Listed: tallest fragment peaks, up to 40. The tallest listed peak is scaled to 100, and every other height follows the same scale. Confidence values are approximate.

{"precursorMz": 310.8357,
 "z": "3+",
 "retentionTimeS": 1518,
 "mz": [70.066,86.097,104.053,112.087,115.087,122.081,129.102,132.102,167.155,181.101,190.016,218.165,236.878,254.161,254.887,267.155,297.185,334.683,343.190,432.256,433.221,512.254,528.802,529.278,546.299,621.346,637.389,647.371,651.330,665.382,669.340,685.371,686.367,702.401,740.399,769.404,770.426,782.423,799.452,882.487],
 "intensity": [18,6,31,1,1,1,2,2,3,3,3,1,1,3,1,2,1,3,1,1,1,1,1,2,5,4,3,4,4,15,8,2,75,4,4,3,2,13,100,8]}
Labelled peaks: 132.102 [y1]; 432.256 [y4]; 546.299 [y5]; 702.401 [y6]; 799.452 [y7]; 267.155 [y7+++]; 685.371 [y6-NH3]; 343.190 [y6-NH3++]; 782.423 [y7-NH3]; 254.161 [int(PR)]; 512.254 [int(PRNGS)]; 70.066 [imm. P]; 86.097 [imm. L/I]; 104.053 [imm. M]; 112.087 [imm. R-NH3]
ID: MPRNGSRL
Estimated probability: 0.99
Molecular formula: C37H67N15O11S
Mass error: -1.3 ppm
Bonds covered: 5 of 7
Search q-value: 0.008
Taxon: Homo sapiens
Measured neutral mass: 929.485 Da
Stretches of unproven order: G5-R7

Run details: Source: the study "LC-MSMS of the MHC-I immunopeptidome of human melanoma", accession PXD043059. Source species: Homo sapiens. Sample details: extract: MHC class I immunoprecipitated peptides. The peptides under study were measured in the absence of a protease digestion step. Spectra from orbitrap.